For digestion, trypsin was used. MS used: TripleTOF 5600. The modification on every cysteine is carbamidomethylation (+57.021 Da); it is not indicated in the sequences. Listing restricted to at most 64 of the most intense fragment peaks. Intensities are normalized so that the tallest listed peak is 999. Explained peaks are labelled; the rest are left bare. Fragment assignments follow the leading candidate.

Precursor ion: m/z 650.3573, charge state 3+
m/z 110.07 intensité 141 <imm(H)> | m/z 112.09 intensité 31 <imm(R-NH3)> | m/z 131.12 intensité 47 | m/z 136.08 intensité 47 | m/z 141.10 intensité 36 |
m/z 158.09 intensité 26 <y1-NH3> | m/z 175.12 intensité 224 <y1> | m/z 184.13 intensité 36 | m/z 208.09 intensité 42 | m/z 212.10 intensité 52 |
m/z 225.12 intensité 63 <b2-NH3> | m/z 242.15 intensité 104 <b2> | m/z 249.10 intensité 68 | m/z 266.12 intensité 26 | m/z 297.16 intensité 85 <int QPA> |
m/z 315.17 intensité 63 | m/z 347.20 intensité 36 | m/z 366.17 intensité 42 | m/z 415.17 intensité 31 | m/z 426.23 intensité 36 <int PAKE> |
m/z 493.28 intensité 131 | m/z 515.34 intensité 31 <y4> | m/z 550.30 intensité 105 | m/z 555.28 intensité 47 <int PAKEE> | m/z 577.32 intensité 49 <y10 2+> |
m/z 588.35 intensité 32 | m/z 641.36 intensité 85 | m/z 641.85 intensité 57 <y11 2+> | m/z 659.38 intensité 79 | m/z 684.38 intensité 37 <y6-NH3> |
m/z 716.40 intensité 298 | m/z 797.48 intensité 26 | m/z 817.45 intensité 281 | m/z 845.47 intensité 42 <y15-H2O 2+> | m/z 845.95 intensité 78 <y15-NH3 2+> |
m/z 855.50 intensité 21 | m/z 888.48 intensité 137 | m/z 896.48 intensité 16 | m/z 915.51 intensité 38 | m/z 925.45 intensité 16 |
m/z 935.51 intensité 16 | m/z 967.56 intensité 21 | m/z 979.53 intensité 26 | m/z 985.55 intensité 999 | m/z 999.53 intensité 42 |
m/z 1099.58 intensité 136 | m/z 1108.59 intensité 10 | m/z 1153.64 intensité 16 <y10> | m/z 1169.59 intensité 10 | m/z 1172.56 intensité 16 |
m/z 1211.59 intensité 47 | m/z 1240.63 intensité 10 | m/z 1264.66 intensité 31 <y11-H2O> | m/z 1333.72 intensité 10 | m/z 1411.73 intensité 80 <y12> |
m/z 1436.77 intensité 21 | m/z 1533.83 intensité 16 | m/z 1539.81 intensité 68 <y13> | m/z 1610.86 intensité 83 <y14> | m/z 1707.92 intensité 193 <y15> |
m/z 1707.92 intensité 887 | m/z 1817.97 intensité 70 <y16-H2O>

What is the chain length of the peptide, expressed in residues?
It contains 17 residues.

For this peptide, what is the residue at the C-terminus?
R (arginine).

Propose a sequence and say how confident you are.
* IQPAKEEHTTLGEALRR (very high, 99%)

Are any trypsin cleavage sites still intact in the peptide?
The missed-cleavage count is 2, with no cut after K5 and R16.

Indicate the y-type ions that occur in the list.
y1, y4, y10, y11, y12, y13, y14 and y15.

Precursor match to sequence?
With a calculated m/z of 650.3570, the error comes to +0.5 ppm.